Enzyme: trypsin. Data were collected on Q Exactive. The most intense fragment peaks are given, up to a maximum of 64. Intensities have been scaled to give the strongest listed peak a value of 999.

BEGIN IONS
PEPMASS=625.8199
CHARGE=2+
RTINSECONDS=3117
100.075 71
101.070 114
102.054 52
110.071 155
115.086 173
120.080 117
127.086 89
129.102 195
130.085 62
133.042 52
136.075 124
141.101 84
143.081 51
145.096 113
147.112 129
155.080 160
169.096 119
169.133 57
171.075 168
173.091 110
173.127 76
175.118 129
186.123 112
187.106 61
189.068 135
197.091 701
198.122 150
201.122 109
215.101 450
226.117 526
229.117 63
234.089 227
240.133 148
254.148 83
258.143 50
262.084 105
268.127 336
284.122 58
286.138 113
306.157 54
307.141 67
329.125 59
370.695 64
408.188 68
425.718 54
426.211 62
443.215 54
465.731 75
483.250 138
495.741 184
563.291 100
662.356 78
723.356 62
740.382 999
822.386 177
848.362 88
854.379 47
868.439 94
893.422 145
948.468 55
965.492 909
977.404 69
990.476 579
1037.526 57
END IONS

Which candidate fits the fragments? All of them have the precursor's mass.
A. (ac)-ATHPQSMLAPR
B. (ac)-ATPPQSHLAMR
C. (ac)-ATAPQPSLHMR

C, i.e. (ac)-ATAPQPSLHMR.

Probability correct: 99%
What each peak is:
imm(Q): 101.070
imm(H): 110.071
internal AP-CO: 141.101
internal TA-CO: 145.096
internal TA-H2O: 155.080
internal AP: 169.096
internal TA: 173.091
internal SL-CO: 173.127
y1: 175.118
a2: 187.106
b2-H2O: 197.091
internal PQ-CO: 198.122
internal SL: 201.122
b2: 215.101
internal PQ: 226.117
a3: 258.143
b3-H2O: 268.127
b3: 286.138
y2: 306.157
y6^2: 370.695
y7-H2O^2: 425.718
y7-NH3^2: 426.211
y3: 443.215
y8^2: 483.250
y6-NH3: 723.356
y6: 740.382
y7: 868.439
y8-NH3: 948.468
y8: 965.492
Further peaks fit a co-eluting peptide: C(cam)TPAC(cam)VSFGPR (2+), giving b2 262.084, y5 563.291, y6 662.356, y7 822.386, y8 893.422, y9 990.476